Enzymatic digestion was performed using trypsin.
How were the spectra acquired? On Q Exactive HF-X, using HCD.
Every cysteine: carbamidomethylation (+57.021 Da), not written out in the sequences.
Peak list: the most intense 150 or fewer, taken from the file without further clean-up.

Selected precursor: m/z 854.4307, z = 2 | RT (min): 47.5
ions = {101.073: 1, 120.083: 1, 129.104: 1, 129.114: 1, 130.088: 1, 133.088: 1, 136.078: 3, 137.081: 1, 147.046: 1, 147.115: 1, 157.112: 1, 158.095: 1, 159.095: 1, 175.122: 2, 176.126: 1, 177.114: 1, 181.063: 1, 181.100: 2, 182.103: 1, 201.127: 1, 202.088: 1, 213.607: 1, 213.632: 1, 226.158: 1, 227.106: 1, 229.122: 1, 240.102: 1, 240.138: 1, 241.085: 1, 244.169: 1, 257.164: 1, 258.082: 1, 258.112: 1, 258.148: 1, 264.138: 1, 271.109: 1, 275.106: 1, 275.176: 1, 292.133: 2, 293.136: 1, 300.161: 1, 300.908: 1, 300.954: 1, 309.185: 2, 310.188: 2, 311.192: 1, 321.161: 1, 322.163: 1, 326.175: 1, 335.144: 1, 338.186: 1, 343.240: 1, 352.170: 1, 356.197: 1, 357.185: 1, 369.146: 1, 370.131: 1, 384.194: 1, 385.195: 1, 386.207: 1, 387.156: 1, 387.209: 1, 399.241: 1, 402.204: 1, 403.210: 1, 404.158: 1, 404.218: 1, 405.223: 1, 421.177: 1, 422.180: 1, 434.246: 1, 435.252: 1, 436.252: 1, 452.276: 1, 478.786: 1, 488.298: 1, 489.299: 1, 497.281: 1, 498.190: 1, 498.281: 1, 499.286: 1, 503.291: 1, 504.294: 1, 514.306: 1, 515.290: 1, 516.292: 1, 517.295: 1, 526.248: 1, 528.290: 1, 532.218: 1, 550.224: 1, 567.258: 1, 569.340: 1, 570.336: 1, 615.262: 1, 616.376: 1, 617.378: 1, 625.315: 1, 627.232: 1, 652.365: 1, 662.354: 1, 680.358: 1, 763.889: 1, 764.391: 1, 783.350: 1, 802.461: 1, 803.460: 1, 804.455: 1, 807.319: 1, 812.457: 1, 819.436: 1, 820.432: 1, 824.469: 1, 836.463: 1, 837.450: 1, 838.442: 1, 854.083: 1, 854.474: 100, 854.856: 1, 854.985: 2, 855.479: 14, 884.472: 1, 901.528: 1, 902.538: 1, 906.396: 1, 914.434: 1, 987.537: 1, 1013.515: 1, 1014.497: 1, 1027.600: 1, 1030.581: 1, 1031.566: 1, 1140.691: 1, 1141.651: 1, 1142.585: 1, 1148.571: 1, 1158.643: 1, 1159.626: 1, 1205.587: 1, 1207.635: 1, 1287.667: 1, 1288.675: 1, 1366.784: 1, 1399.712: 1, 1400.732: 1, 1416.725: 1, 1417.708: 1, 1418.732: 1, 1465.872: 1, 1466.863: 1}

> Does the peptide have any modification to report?
No.

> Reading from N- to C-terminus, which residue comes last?
Residue: lysine (K).

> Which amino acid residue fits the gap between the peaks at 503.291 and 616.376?
The spacing comes out at 113.085. That corresponds to leucine or isoleucine (L/I), residue mass 113.084.

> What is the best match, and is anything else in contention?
{"YQEEQEVWLVEQK": 0.99}

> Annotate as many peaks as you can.
y1 at 147.115; y2 at 275.176; y3 at 404.218; y4 at 503.291; y5 at 616.376; y6 at 802.461; y7 at 901.528; y8 at 1030.581; y9 at 1158.643; y10 at 1287.667; y11 at 1416.725; b2 at 292.133; b3 at 421.177; b4 at 550.224; b7 at 906.396; y1-H2O at 129.104; y1-NH3 at 130.088; y2-H2O at 257.164; y2-NH3 at 258.148; y3-H2O at 386.207; y12-H2O(2+) at 763.889; b2-NH3 at 275.106; a2 at 264.138; int(QEV) at 357.185; int(QEE-H2O) at 369.146; int(QEE) at 387.156; int(EVWL) at 528.290; immonium Q at 101.073; immonium Y at 136.078; immonium W at 159.095; immonium Y isotope at 137.081; b2 isotope at 293.136; y3-H2O isotope at 387.209; y3 isotope at 405.223; b3 isotope at 422.180; y4 isotope at 504.294; y5 isotope at 617.378; y12-H2O(2+) isotope at 764.391; y6 isotope at 803.460; y7 isotope at 902.538; y10 isotope at 1288.675
Likely also present: RVLNSTTALALPEVPK (2+), giving y2 at 244.169; y3 at 343.240; y5 at 569.340; b10 at 1027.600; b11 at 1140.691; b13 at 1366.784